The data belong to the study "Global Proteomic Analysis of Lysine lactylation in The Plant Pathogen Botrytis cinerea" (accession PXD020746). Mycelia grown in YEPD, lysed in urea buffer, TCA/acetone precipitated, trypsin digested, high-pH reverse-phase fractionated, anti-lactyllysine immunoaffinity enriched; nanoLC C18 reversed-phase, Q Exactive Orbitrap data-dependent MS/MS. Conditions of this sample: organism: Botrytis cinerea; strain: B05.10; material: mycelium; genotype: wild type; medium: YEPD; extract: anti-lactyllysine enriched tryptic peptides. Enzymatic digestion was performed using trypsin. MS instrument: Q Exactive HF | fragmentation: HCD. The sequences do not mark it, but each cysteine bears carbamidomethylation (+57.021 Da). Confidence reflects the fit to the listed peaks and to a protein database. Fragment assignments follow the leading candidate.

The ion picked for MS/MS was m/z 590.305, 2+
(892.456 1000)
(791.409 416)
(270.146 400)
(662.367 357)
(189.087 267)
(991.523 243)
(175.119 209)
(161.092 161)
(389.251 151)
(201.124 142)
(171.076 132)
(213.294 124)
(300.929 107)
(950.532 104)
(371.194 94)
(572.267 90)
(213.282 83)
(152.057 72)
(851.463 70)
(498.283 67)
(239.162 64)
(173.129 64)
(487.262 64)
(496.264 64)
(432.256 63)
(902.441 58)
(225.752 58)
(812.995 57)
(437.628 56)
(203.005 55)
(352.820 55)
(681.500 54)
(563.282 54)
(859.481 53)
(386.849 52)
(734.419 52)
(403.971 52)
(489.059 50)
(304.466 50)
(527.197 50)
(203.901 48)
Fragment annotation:
* 161.092 = a2
* 171.076 = b2-H2O
* 173.129 = internal TV-CO
* 175.119 = y1
* 189.087 = b2
* 201.124 = internal TV
* 270.146 = b3-H2O
* 371.194 = b4-H2O
* 389.251 = y2
* 487.262 = y7-H2O^2
* 496.264 = y7^2
* 662.367 = y4
* 791.409 = y5
* 892.456 = y6
* 991.523 = y7
Candidate peptides:
#1 STVTECLK(+86.04)R (confidence 0.90)
Formula: C48H86N14O18S
Theoretical neutral mass: 1178.5965 Da
Cleavages seen: 6 of 8
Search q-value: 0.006
Neutral mass: 1178.595 Da
Order not shown by the fragments: S1-T2, C6-L7